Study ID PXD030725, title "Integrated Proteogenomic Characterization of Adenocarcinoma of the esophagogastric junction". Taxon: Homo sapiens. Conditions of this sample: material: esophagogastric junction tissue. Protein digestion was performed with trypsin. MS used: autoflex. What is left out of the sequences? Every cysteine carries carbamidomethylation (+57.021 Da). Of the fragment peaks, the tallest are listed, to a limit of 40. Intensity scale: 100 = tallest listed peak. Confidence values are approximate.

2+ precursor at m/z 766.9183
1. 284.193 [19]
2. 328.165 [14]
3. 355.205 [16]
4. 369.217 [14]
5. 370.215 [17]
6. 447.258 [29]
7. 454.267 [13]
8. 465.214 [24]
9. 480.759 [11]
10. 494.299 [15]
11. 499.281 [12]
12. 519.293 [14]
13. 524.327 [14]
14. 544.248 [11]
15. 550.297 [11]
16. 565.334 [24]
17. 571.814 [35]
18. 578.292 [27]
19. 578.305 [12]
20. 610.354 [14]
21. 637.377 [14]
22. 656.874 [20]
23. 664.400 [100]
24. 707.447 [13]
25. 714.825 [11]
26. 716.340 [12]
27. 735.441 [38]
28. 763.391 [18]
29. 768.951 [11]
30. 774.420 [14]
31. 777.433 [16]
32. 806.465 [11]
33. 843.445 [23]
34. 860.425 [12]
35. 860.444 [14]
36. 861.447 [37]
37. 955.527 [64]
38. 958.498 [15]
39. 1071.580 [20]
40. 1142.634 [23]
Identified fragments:
y10	955.527
b3	284.193
b4	447.258
b5	578.305
b7	774.420
b8	861.447
b9	958.498
b10	1071.580
b11	1142.634
b8-H2O	843.445
internal-MPV	328.165
internal-PVSPLA	565.334
Proposed peptide: VAIYMPVSPLAVAAM
Conf.: 99%
PTMs: none | Chemical formula: C71H117N15O18S2 | Share of listed intensity explained: 35% | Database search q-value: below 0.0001 | Organism: Homo sapiens | Cleavage: one end was not made by the enzyme